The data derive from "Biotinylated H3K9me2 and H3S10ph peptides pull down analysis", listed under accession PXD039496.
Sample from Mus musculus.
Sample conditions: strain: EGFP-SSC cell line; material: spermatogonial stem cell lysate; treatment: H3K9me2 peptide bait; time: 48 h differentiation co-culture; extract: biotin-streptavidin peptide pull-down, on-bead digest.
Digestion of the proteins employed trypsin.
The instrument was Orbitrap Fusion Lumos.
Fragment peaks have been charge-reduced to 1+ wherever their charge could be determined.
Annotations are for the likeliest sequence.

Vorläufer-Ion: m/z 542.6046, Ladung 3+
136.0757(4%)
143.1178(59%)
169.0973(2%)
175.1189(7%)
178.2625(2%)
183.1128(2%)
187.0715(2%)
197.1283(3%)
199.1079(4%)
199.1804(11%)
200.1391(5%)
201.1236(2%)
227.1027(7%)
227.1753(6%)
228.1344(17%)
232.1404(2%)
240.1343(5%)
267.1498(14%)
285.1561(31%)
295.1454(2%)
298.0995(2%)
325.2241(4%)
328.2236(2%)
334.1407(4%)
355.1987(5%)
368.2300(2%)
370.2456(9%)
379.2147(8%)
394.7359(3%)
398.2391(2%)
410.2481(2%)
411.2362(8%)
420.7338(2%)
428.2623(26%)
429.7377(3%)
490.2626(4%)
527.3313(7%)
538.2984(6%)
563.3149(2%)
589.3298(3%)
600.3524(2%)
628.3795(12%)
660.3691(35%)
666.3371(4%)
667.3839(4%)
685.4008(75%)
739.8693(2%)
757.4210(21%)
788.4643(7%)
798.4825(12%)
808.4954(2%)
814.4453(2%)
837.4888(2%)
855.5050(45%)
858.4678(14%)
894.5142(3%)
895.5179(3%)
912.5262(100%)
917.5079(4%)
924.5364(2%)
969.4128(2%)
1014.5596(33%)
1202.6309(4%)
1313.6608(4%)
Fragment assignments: 175.1189 [y1], 563.3149 [y5], 660.3691 [y6], 788.4643 [y7], 394.7359 [y7^2], 917.5079 [y8], 1014.5596 [y9], 1202.6309 [y11], 666.3371 [y12^2], 739.8693 [y13^2], 295.1454 [b2], 1313.6608 [y12-H2O], 267.1498 [a2]
Candidate sequences: {"FFEGMPEKPSTTVR": "very strong, 99%"}
Mods: none
Calculated mass: 1624.7919 Da
Mass error: +0.0 ppm
Intensity explained: 18%
Protein match: DNA mismatch repair protein Msh2 (Msh2, P43247)
Protein positions: 22-35
Taxon: Mus musculus
Neutral mass: 1624.792 Da
Order taken from the database: G4-M5, S10-V13